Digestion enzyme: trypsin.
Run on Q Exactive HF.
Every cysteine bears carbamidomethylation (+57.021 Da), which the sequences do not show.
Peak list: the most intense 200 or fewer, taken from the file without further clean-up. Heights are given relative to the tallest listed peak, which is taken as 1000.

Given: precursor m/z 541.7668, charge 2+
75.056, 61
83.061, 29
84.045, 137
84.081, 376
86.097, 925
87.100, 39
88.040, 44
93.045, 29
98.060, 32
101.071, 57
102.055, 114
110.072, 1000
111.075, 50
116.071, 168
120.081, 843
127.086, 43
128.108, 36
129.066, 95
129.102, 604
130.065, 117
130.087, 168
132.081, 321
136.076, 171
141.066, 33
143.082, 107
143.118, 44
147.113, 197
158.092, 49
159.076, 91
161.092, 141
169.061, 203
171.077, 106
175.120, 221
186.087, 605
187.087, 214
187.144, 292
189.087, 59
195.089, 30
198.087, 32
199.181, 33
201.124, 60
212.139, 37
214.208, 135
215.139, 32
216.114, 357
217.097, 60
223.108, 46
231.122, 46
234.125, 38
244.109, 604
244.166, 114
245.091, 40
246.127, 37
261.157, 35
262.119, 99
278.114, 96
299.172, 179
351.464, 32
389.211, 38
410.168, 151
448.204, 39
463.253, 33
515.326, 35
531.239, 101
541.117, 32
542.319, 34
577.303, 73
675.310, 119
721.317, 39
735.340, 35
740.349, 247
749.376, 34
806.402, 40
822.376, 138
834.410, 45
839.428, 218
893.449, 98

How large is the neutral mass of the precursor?
By the relation M = (m/z − 1.00728) × 2, M is 1081.519 Da.

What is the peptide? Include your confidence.
GWVYNNTTK
Confidence: confident, 98%
Close rivals: none in contention

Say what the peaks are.
- y1, 147.113
- y4, 463.253
- y7, 839.428
- b2, 244.109
- y1-H2O, 129.102
- y1-NH3, 130.087
- a2, 216.114
- immonium K-NH3, 84.081
- immonium Y, 136.076

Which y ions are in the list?
y1, y4 and y7.